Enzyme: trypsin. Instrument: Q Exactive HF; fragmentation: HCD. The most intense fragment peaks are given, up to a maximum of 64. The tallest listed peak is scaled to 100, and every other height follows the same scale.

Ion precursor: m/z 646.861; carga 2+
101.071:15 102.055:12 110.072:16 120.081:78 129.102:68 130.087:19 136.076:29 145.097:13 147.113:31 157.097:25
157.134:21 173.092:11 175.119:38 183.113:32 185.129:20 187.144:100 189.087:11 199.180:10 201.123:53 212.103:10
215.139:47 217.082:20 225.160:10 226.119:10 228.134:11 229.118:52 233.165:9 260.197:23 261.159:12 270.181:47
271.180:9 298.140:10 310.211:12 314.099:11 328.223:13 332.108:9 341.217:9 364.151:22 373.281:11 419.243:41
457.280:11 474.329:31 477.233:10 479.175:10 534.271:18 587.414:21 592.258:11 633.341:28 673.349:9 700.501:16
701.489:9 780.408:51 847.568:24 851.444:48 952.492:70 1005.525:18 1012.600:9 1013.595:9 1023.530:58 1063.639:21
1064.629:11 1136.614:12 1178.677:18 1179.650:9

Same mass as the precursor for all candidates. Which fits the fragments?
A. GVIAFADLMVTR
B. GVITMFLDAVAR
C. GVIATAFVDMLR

GVIATAFVDMLR, labeled C. Totals of matched b and y ions: 7 for A, 5 for B and 12 for C.

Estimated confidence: 99%
Annotated peaks: 120.081 -> immonium F, 129.102 -> a2, 145.097 -> int(AT-CO), 157.097 -> b2, 157.134 -> int(IA-CO), 173.092 -> int(AT), 175.119 -> y1, 185.129 -> int(IA), 270.181 -> b3, 271.180 -> y2-NH3, 341.217 -> b4, 419.243 -> y3, 534.271 -> y4, 633.341 -> y5, 780.408 -> y6, 851.444 -> y7, 952.492 -> y8, 1023.530 -> y9, 1136.614 -> y10